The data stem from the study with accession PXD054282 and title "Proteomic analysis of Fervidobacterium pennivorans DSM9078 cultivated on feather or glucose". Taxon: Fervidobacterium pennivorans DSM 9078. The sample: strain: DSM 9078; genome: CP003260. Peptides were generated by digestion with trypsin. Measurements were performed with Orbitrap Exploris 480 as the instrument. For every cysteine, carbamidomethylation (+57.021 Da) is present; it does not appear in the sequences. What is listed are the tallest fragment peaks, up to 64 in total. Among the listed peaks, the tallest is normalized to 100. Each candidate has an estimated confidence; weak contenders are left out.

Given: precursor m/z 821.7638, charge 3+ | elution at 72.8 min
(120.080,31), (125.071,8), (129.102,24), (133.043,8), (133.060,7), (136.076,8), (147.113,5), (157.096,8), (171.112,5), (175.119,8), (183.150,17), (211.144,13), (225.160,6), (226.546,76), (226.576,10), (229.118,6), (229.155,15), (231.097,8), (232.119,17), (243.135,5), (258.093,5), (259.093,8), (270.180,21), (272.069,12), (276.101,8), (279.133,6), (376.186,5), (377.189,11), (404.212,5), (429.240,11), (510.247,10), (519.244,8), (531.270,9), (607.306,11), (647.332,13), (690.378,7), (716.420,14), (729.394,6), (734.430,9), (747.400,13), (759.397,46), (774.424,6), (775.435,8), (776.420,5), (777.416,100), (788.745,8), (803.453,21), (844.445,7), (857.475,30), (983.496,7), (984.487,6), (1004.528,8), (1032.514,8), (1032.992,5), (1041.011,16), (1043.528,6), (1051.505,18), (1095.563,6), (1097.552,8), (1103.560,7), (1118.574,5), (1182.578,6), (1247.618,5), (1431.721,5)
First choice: VGIIDYDKQALENFPIKDQEK (prob. 99%)
Modified residues: none
Error: +0.1 ppm
Share of listed intensity explained: 29%
Cleavages seen: 15 of 20
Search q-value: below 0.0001
Protein match: Short-chain dehydrogenase (Ferpe_0485, H9UAT0)
Position in protein: 33-53
Measured neutral mass: 2462.270 Da
Assigned peaks:
- 120.08: imm. F
- 129.10: a2
- 136.08: imm. Y
- 147.11: y1
- 157.10: b2
- 270.18: b3
- 404.21: y3
- 429.24: y7 2+
- 519.24: y4
- 647.33: y5
- 844.45: y14 2+
- 857.48: y7
- 983.50: y16 2+
- 1004.53: y8
- 1032.51: y17-NH3 2+
- 1041.01: y17 2+
- 1097.55: y18 2+
- 1103.56: b10
- 1118.57: y9
- 1247.62: y10
- 1431.72: y12